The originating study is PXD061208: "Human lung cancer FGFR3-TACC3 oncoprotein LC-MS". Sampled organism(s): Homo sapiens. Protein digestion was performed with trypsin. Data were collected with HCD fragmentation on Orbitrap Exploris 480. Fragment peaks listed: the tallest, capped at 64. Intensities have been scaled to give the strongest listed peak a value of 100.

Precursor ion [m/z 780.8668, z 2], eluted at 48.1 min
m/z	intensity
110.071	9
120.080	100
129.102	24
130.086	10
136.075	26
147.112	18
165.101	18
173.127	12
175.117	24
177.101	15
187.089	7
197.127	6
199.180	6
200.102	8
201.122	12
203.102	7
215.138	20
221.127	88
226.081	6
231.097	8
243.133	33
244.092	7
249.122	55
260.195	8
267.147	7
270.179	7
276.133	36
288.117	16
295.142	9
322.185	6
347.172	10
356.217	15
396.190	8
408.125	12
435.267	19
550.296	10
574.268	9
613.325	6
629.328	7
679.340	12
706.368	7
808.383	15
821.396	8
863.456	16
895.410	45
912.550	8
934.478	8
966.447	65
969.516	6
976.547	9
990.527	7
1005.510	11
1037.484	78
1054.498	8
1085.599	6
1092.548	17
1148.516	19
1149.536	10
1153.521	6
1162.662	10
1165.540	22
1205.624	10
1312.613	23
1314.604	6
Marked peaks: 175.117 -> y(1) +R, 322.185 -> y(2) +F, 435.267 -> y(3) +I, 550.296 -> y(4) +D, 679.340 -> y(5) +E, 808.383 -> y(6) +E, 895.410 -> y(7) +S, 966.447 -> y(8) +A, 1037.484 -> y(9) +A, 1165.540 -> y(10) +Q, 1312.613 -> y(11) +F, 249.122 -> b(2) +TF, 396.190 -> b(3) +F, 1148.516 -> y(10)-NH3, 574.268 -> y(10)-H2O(2+), 221.127 -> a(2), 200.102 -> int(QA), 267.147 -> int(FF-CO), 276.133 -> int(FQ), 288.117 -> int(ASE), 295.142 -> int(FF), 347.172 -> int(FQA), 120.080 -> Imm-F
Plausible peptides:
* TFFQAASEEDIFR 99%
Mods: none | Molecular formula: C71H101N17O23 | Theoretical neutral mass: 1559.7256 Da | Precursor mass error: -4.2 ppm | Share of listed intensity explained: 60% | Cleavages seen: 11 of 12 | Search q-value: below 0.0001 | Source protein: DNA-directed DNA/RNA polymerase mu (POLM, Q9NP87) | Location: 468-480
Apparently also in the isolation window: ELLLSAIDSVNATSK, charge 2, m/z 780.92; its peaks: 147.112 -> y(1), 243.133 -> b(2), 356.217 -> b(3), 706.368 -> y(7), 821.396 -> y(8), 934.478 -> y(9), 1005.510 -> y(10), 1092.548 -> y(11), 1205.624 -> y(12)